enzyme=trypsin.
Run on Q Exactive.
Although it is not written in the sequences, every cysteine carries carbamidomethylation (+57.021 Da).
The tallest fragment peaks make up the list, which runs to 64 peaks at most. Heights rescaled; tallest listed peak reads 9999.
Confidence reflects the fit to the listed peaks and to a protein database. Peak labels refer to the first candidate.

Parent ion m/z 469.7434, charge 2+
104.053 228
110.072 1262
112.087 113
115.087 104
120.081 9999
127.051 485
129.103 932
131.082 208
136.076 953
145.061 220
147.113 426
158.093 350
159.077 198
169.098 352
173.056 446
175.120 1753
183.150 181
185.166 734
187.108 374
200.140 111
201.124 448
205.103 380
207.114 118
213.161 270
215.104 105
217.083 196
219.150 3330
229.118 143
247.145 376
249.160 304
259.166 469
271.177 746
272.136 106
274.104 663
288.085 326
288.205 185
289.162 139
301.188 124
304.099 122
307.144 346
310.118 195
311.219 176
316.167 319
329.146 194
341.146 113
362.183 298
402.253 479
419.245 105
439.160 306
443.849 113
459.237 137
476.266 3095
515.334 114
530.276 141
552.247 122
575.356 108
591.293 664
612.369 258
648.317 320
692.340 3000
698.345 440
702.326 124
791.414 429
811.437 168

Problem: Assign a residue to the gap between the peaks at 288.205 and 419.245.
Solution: They sit 131.040 apart, and that matches methionine (M) (residue mass 131.040).

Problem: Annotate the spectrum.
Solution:
120.081 immonium F
219.150 a2
476.266 y4
692.340 y6
175.120 y1
271.177 y2-NH3
591.293 y5
274.104 TDG internal
201.124 VT internal
173.056 DG internal
791.414 y7
247.145 b2
158.093 y1-NH3
104.053 immonium M
145.061 DG-CO internal
217.083 TD internal
288.205 y2
459.237 y4-NH3
304.099 DGM internal
112.087 immonium R-NH3
419.245 y3

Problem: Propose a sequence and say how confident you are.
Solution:
* FVTDGMLR: near certain, 99%

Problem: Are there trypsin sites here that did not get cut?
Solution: None.

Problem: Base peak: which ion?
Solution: What appears at m/z 120.081 is immonium F, namely the immonium ion of phenylalanine.

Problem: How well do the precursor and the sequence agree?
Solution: That is an error of +3.3 ppm, since the calculated m/z is 469.7418.

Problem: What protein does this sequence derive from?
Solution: DNA mismatch repair protein MutL (mutL, A0AA87NNM9, Treponema medium), residues 230 to 237.